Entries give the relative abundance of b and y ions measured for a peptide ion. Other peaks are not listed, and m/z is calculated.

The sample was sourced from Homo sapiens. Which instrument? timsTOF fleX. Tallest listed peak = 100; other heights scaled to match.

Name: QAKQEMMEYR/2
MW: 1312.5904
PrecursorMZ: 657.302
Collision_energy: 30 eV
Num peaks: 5
338.182 98 y2
598.265 81 y4
847.380 100 b7
858.348 57 y6
976.423 16 b8

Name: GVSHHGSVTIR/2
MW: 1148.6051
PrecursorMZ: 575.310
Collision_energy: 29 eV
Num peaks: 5
575.351 100 y5
761.369 85 b8
906.490 73 y8
975.501 75 b10
993.522 20 y9

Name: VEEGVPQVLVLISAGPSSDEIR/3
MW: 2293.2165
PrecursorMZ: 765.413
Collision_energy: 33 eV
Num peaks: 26
229.118 50 b2
358.161 24 b3
402.198 30 y7²⁺
415.182 7 b4
509.744 66 y10²⁺
514.251 42 b5
532.273 32 y4
619.305 44 y5
706.337 39 y6
739.362 29 b7
803.389 66 y7
838.430 40 b8
860.411 100 y8
890.994 36 y17²⁺
931.448 46 y9
951.515 42 b9
969.039 59 y19²⁺
1018.480 53 y10
1033.560 34 y20²⁺
1050.583 20 b10
1131.564 35 y11
1163.667 43 b11
1244.648 26 y12
1276.751 17 b12
1434.820 9 b14
1456.801 15 y14

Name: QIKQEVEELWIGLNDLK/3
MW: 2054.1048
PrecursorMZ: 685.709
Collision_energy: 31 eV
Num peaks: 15
479.771 50 y8²⁺
492.753 100 b8²⁺
498.303 53 b4
602.351 81 y5
627.346 22 b5
642.335 90 b10²⁺
659.372 53 y6
772.456 57 y7
779.412 61 y13²⁺
855.457 56 b7
958.536 56 y8
984.500 42 b8
1071.620 48 y9
1097.584 23 b9
1200.662 28 y10

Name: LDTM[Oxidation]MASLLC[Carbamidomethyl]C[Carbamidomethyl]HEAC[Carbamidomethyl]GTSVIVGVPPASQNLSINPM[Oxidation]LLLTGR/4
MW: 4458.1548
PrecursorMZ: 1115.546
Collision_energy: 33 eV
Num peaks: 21
333.188 77 y3
446.272 92 y4
515.789 98 y9²⁺
559.356 23 y5
572.331 100 y10²⁺
615.847 66 y11²⁺
672.440 58 y6
916.528 10 y8
969.527 91 y18²⁺
1030.571 23 y9
1047.572 68 y20²⁺
1077.443 86 b19²⁺
1097.107 44 y21²⁺
1133.985 56 b20²⁺
1143.655 45 y10
1153.649 97 y22²⁺
1183.520 42 b21²⁺
1203.183 30 y23²⁺
1212.030 12 b22²⁺
1230.688 40 y11
1261.564 65 b23²⁺

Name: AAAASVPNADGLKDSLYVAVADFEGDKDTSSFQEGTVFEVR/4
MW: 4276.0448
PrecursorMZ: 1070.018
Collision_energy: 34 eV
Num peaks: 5
403.230 81 y3
550.298 15 y4
649.822 46 y11²⁺
807.436 58 y7
1298.638 100 y11

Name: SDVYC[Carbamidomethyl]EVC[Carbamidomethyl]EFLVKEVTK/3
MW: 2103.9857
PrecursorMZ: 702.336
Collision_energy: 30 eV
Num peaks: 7
465.198 12 b4
604.366 57 y5
625.229 51 b5
740.889 100 y12²⁺
820.905 81 y13²⁺
902.436 65 y14²⁺
951.971 95 y15²⁺

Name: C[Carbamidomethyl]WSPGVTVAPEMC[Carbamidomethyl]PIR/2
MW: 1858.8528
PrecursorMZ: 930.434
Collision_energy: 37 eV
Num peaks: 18
347.117 54 b2
385.256 42 y3
434.149 10 b3
531.202 36 b4
588.224 52 b5
676.327 75 y5
687.292 100 b6
788.340 69 b7
887.408 61 b8
902.422 26 y7
958.445 56 b9
973.459 26 y8
1072.528 16 y9
1173.575 19 y10
1184.541 47 b11
1329.665 45 y12
1426.718 42 y13
1513.750 23 y14